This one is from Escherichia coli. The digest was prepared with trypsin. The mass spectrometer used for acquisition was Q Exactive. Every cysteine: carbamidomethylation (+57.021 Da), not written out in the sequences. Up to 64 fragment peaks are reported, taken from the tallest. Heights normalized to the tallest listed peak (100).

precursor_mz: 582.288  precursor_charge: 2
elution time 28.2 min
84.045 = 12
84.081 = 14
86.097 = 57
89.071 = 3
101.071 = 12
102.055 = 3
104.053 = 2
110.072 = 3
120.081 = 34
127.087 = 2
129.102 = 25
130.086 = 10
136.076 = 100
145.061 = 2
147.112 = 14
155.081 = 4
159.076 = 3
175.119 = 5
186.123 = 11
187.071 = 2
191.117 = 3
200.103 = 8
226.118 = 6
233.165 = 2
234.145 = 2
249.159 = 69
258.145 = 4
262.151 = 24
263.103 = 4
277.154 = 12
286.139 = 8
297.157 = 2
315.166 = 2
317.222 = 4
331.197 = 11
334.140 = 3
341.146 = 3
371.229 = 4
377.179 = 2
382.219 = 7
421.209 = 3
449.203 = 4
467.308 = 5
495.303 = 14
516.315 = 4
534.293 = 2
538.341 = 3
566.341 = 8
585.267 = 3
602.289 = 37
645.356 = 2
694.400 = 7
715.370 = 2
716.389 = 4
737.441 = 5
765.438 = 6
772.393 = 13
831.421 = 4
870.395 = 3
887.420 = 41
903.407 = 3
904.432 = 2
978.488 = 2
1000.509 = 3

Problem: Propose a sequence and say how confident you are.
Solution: YLNGIPEDSR
Probability: 0.95

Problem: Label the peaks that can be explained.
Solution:
| m/z | ion |
|---|---|
| 84.045 | immonium E-18 |
| 86.097 | immonium L/I |
| 102.055 | immonium E |
| 136.076 | immonium Y |
| 175.119 | y1 |
| 249.159 | a2 |
| 262.151 | y2 |
| 277.154 | b2 |
| 377.179 | y3 |
| 585.267 | y5-18 |
| 870.395 | y8-17 |
| 887.420 | y8 |
| 1000.509 | y9 |
Likely co-fragmented peptide: RGPAIAQAFDAEGKPSK, 3+, precursor 581.64. Ions: y1 147.112, y2 234.145, y3 331.197, b4 382.219, b5 495.303, y5 516.315, b6 566.341, y6 645.356, b7 694.400, y7 716.389, b8 765.438, y8 831.421, y9 978.488